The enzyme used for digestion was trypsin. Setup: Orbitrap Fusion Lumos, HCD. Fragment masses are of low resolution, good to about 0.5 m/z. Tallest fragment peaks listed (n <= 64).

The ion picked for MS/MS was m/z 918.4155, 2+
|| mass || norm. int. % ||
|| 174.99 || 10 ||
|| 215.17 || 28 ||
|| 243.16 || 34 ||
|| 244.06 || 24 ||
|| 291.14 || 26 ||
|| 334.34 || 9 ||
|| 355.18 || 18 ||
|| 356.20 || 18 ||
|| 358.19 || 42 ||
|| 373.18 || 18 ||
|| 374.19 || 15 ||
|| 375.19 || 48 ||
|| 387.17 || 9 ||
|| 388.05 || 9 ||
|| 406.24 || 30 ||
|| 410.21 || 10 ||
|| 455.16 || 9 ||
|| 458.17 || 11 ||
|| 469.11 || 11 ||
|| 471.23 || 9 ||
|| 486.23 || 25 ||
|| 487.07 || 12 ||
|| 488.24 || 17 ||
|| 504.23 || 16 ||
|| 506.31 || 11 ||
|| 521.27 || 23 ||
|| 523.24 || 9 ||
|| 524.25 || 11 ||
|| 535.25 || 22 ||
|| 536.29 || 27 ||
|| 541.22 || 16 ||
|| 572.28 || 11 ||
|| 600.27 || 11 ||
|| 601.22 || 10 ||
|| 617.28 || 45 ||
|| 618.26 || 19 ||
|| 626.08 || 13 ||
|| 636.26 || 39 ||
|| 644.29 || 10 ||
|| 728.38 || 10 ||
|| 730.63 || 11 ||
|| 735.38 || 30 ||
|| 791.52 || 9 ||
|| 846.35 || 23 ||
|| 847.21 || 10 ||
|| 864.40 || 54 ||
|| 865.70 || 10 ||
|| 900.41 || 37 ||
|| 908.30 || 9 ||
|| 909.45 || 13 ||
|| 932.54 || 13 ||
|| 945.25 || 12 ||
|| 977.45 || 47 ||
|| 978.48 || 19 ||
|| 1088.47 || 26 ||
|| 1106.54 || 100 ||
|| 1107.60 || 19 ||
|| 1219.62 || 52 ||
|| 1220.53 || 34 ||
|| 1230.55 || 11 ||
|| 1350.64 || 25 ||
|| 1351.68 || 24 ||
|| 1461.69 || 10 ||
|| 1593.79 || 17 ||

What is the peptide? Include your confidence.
{"LEDQMIEIEVDDDGSK": 0.99}

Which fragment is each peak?
291.14: y3, 406.24: y4, 521.27: y5, 636.26: y6, 735.38: y7, 864.40: y8, 977.45: y9, 1106.54: y10, 1219.62: y11, 1350.64: y12, 1593.79: y14, 243.16: b2, 358.19: b3, 486.23: b4, 617.28: b5, 504.23: y5-NH3, 846.35: y8-H2O, 1088.47: y10-H2O, 1461.69: y13-NH3, 600.27: b5-NH3, 215.17: a2, 458.17: a4, 909.45: parent-H2O++, 847.21: y8-H2O isotope, 978.48: y9 isotope, 1107.60: y10 isotope, 1220.53: y11 isotope, 1351.68: y12 isotope

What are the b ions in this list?
b2, b3, b4 and b5.